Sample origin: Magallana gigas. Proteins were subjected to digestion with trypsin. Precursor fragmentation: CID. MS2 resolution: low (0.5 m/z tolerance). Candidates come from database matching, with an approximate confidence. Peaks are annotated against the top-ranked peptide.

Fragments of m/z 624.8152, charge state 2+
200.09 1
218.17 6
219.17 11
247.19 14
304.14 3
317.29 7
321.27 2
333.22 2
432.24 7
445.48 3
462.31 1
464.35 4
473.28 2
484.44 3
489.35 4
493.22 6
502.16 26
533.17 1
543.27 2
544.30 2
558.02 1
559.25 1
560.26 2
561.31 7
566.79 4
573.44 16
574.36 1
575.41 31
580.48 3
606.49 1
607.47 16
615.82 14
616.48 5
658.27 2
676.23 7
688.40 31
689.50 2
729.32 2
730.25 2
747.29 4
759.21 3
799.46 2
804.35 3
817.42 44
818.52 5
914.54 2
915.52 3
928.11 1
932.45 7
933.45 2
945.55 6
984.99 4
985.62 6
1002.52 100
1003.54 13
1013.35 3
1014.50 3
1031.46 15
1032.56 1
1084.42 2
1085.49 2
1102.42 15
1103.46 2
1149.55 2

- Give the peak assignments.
  y2 +AK (218.17), y3 +V (317.29), y6 +AGQ (573.44), y7 +D (688.40), y8 +E (817.42), y9 +Q (945.55), y9++ (473.28), y10 +G (1002.52), y11++ +F (575.41), b2 +VF (247.19), b3 +G (304.14), b4 +Q (432.24), b5 +E (561.31), b6 +D (676.23), b7 +A (747.29), b8 +G (804.35), b9 +Q (932.45), b10 +V (1031.46), b11 +A (1102.42), y8-H2O (799.46), b5-H2O (543.27), b5-NH3 (544.30), b6-H2O (658.27), b7-H2O (729.32), b7-NH3 (730.25), b9-H2O (914.54), b9-NH3 (915.52), a2 (219.17), y5 or y10++ (502.16), precursor-H2O++ (615.82), y6 M+1 (574.36), y7 M+1 (689.50), y8 M+1 (818.52), b9 M+1 (933.45), y10 M+1 (1003.54), b10 M+1 (1032.56), b11 M+1 (1103.46)

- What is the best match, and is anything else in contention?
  {"VFGQEDAGQVAK": "very high, 99%"}